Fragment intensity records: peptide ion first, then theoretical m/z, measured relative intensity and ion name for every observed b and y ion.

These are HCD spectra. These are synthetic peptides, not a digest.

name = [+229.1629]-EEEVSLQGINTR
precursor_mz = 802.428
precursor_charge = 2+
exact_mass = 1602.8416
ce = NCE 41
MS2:
175.12 (I=66)[y1]  276.17 (I=21)[y2]  359.21 (I=58)[b1]  390.21 (I=14)[y3]  488.26 (I=54)[b2]  503.29 (I=7)[y4]  560.32 (I=20)[y5]  617.30 (I=100)[b3]  688.37 (I=27)[y6]  716.37 (I=53)[b4]
801.46 (I=9)[y7]  803.40 (I=73)[b5]  888.49 (I=28)[y8]  916.48 (I=19)[b6]  987.56 (I=19)[y9]  1044.54 (I=14)[b7]  1101.56 (I=17)[b8]  1116.60 (I=13)[y10]  1214.65 (I=1)[b9]  1245.64 (I=13)[y11]

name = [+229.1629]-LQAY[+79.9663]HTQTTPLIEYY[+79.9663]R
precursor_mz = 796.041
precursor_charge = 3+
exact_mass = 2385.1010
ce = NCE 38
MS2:
175.12 (I=31)[y1]  343.25 (I=19)[b1]  418.15 (I=10)[y2]  461.72 (I=64)[b5^2]  471.31 (I=27)[b2]  512.25 (I=54)[b6^2]  517.24 (I=6)[y7^2]  542.35 (I=48)[b3]  567.77 (I=19)[y8^2]  576.28 (I=31)[b7^2]
581.21 (I=34)[y3]  618.29 (I=18)[y9^2]  626.80 (I=8)[b8^2]  677.32 (I=4)[b9^2]  710.25 (I=15)[y4]  782.39 (I=3)[b11^2]  785.38 (I=56)[b4]  823.34 (I=33)[y5]  922.44 (I=16)[b5]  936.42 (I=16)[y6]
1023.49 (I=3)[b6]  1033.48 (I=100)[y7]  1134.52 (I=12)[y8]  1235.57 (I=17)[y9]  1464.68 (I=2)[y11]

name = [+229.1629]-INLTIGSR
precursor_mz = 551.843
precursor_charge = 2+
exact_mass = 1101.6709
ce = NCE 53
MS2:
175.12 (I=49)[y1]  262.15 (I=6)[y2]  319.17 (I=11)[y3]  343.25 (I=38)[b1]  432.26 (I=9)[y4]  457.30 (I=100)[b2]  533.30 (I=7)[y5]  570.38 (I=32)[b3]  646.39 (I=3)[y6]  671.43 (I=13)[b4]
760.43 (I=4)[y7]

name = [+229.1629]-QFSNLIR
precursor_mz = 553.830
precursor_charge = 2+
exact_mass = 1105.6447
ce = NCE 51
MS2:
175.12 (I=100)[y1]  288.20 (I=12)[y2]  358.23 (I=98)[b1]  401.29 (I=6)[y3]  505.30 (I=48)[b2]  515.33 (I=4)[y4]  592.33 (I=46)[b3]  602.36 (I=5)[y5]  706.37 (I=56)[b4]  749.43 (I=5)[y6]

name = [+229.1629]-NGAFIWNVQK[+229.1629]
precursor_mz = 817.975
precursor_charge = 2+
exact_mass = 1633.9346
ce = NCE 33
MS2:
344.21 (I=41)[b1]  376.28 (I=68)[y1]  401.23 (I=22)[b2]  472.27 (I=64)[b3]  504.33 (I=64)[y2]  603.40 (I=34)[y3]  619.34 (I=100)[b4]  717.45 (I=58)[y4]  732.42 (I=100)[b5]  903.52 (I=91)[y5]
918.50 (I=39)[b6]  1016.61 (I=35)[y6]  1032.55 (I=39)[b7]  1131.61 (I=32)[b8]  1163.68 (I=32)[y7]  1234.71 (I=5)[y8]  1259.67 (I=17)[b9]  1291.74 (I=16)[y9]

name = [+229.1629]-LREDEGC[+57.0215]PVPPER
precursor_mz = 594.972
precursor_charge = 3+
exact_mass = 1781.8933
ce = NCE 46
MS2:
175.12 (I=99)[y1]  249.64 (I=10)[y4^2]  250.18 (I=9)[b2^2]  299.17 (I=3)[y5^2]  304.16 (I=4)[y2]  314.70 (I=7)[b3^2]  343.25 (I=13)[b1]  372.22 (I=71)[b4^2]  401.21 (I=29)[y3]  436.74 (I=14)[b5^2]
465.25 (I=17)[b6^2]  498.27 (I=100)[y4]  499.36 (I=3)[b2]  545.26 (I=35)[b7^2]  593.79 (I=8)[b8^2]  597.34 (I=11)[y5]  628.40 (I=4)[b3]  643.32 (I=3)[b9^2]  694.39 (I=30)[y6]  743.42 (I=15)[b4]
854.42 (I=3)[y7]  872.47 (I=6)[b5]  911.44 (I=8)[y8]  929.49 (I=11)[b6]  1040.48 (I=8)[y9]  1089.52 (I=6)[b7]  1284.55 (I=2)[y11]

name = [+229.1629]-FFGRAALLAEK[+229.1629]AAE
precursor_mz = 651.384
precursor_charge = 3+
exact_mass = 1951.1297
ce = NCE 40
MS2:
148.06 (I=23)[y1]  219.10 (I=14)[y2]  369.22 (I=56)[b4^2]  377.24 (I=58)[b1]  404.74 (I=12)[b5^2]  440.26 (I=25)[b6^2]  496.80 (I=36)[b7^2]  524.31 (I=31)[b2]  553.34 (I=50)[b8^2]  581.33 (I=27)[b3]
588.86 (I=31)[b9^2]  608.36 (I=61)[y10^2]  647.39 (I=69)[y4]  653.38 (I=69)[b10^2]  686.41 (I=8)[y11^2]  714.92 (I=11)[y12^2]  737.43 (I=8)[b4]  776.44 (I=62)[y5]  788.46 (I=44)[y13^2]  847.47 (I=100)[y6]
879.50 (I=8)[b6]  960.56 (I=52)[y7]  992.59 (I=17)[b7]  1073.64 (I=20)[y8]  1105.67 (I=16)[b8]  1144.68 (I=16)[y9]  1176.71 (I=8)[b9]  1215.71 (I=12)[y10]  1305.75 (I=22)[b10]

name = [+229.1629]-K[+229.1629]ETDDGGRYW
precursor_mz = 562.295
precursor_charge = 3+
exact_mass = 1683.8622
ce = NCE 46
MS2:
205.10 (I=25)[y1]  294.22 (I=10)[b1^2]  358.74 (I=15)[b2^2]  368.16 (I=19)[y2]  409.26 (I=7)[b3^2]  466.78 (I=44)[b4^2]  524.29 (I=75)[b5^2]  552.80 (I=30)[b6^2]  581.31 (I=25)[b7^2]  587.43 (I=4)[b1]
638.30 (I=100)[y5]  716.47 (I=3)[b2]  753.33 (I=35)[y6]  868.36 (I=7)[y7]  969.41 (I=9)[y8]  1047.57 (I=3)[b5]  1098.45 (I=6)[y9]

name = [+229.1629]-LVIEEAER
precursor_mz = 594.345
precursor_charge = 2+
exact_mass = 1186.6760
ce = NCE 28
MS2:
175.12 (I=100)[y1]  304.16 (I=6)[y2]  343.25 (I=55)[b1]  375.20 (I=70)[y3]  442.32 (I=40)[b2]  504.24 (I=53)[y4]  555.41 (I=25)[b3]  633.28 (I=10)[y5]  684.45 (I=67)[b4]  746.37 (I=33)[y6]
813.49 (I=79)[b5]  845.44 (I=67)[y7]  884.53 (I=43)[b6]  1013.57 (I=56)[b7]